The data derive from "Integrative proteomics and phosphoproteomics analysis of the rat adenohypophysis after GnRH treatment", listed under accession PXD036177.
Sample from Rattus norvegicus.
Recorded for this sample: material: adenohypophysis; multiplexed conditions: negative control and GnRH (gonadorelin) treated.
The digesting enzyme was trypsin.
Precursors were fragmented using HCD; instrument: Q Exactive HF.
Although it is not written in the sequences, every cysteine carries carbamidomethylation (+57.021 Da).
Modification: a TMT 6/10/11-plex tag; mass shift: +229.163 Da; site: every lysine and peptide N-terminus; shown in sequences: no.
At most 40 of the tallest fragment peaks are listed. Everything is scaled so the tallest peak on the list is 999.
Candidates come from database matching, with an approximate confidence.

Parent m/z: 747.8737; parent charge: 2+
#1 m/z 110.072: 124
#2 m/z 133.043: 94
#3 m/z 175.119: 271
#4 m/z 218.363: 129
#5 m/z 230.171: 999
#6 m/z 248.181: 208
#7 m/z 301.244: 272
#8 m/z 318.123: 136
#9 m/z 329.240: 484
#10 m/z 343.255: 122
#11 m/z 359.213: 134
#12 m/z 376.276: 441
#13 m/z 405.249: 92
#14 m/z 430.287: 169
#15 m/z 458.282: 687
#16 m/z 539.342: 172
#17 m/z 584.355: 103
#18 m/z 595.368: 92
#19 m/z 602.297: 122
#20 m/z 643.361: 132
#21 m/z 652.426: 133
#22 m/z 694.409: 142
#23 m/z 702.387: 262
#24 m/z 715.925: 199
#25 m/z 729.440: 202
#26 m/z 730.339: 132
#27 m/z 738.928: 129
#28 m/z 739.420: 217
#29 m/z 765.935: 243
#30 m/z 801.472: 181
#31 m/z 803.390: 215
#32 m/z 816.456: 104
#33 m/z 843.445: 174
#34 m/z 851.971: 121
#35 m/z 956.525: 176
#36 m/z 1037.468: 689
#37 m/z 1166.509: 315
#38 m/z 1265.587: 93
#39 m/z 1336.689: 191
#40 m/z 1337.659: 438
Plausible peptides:
1. VEPFVCAQCR (90%)
Molecular formula: C61[13C]4H104N17[15N]O18S2
Calculated monoisotopic mass: 1493.7322 Da
Mass error: +0.4 ppm
Share of listed intensity explained: 46%
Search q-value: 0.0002
Protein: GATA zinc finger domain containing 2B (Gatad2b, A0A0G2JZR6)
Position in protein: 420-429
Taxon: Rattus norvegicus
Matched peaks: 133.043 = immonium C(cam), 175.119 = y1, 230.171 = whole tag, 301.244 = a1, 318.123 = y2-NH3, 329.240 = b1, 430.287 = a2, 458.282 = b2, 801.472 = b5, 1037.468 = y8, 1166.509 = y9